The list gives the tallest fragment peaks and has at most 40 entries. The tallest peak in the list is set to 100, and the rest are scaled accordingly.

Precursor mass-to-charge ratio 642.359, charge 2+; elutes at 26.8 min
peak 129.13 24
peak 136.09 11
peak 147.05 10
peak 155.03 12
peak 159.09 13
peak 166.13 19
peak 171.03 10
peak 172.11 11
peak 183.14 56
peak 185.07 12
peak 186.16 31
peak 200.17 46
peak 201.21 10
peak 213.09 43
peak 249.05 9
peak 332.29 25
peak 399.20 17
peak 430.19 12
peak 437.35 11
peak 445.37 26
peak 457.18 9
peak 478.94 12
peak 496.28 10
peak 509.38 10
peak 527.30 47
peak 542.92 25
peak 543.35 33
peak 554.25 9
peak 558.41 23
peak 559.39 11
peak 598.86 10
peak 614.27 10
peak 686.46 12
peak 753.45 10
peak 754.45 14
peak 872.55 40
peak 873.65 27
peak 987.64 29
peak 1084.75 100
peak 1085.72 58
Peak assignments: 1084.75 is y9; 1085.72 is y9+i; 183.14 is b2-NH3; 200.17 is b2; 872.55 is y7; 987.64 is y8; 873.65 is y7+i; 445.37 is y4; 542.92 is y9(2+); 332.29 is y3; 129.13 is y1-H2O; 558.41 is y5; 159.09 is immonium W; 686.46 is y6; 172.11 is a2; 147.05 is y1
Shortlist:
* AQPDWQILGKK | 99%
Chemical formula: C59H94N16O16; Bond coverage: 8 of 10; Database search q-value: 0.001; Stretches of unproven order: A1-Q2, G9-K10

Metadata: Origin (species): Chlamydomonas reinhardtii. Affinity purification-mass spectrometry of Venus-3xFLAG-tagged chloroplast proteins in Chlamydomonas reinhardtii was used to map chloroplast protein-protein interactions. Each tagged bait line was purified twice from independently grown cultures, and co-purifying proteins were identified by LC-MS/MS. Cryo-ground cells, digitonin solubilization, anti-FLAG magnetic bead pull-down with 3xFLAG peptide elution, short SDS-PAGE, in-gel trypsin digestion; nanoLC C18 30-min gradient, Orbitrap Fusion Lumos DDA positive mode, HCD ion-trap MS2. Sample details: material: cells; genotype: expressing Venus-3xFLAG-tagged chloroplast protein; treatment: anti-FLAG affinity purification; medium: TP medium, air bubbling, 150 umol photons m-2 s-1 light; extract: FLAG pull-down eluate, in-gel tryptic digest. The protease used was trypsin. Data were collected on Orbitrap Fusion Lumos. Fragments were measured at unit resolution, so match them within 0.5 m/z.